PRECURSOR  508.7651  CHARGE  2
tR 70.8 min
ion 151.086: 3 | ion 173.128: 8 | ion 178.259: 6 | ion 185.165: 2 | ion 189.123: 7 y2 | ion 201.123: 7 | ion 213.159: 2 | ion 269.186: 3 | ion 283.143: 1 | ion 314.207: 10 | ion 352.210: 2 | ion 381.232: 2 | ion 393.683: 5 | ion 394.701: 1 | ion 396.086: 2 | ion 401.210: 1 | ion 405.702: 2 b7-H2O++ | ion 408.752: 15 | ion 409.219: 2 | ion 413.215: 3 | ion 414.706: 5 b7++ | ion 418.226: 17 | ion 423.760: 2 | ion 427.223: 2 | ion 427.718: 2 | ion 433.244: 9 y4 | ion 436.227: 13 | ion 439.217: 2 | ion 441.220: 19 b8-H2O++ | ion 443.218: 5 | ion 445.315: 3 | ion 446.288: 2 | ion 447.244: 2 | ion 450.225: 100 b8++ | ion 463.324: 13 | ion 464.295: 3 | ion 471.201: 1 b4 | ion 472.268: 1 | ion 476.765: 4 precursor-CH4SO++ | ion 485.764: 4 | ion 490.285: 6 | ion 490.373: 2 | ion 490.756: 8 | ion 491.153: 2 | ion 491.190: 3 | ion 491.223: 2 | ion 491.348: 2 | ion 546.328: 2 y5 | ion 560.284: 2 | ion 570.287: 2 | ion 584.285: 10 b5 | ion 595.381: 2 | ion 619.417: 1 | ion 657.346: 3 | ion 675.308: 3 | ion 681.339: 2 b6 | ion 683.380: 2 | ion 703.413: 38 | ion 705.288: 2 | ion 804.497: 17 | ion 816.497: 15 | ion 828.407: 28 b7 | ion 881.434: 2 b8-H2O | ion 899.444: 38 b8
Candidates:
1. M[+15.9949]SVHLPFAV 0.99
PTMs: oxidation on M1; Calculated monoisotopic mass: 1015.5161 Da; Explained intensity: 47%; Bond coverage: 5 of 8; Taxon: Homo sapiens; Precursor neutral mass: 1015.516 Da; Residues the ladder does not order: M1-H4
Another precursor seems to contribute: SILPAIFQK (2+, m/z 508.81): 201.123 -> b2; 314.207 -> b3; 595.381 -> b6; 703.413 -> y6; 816.497 -> y7

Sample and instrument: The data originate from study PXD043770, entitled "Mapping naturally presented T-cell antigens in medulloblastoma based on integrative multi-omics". Organism: Homo sapiens. Conditions of this sample: material: brain tumor tissue; clinical group: medulloblastoma; extract: HLA class I immunoprecipitation (W6/32). Sample preparation did not include digestion with a protease. These are CID spectra acquired on Orbitrap Fusion Lumos.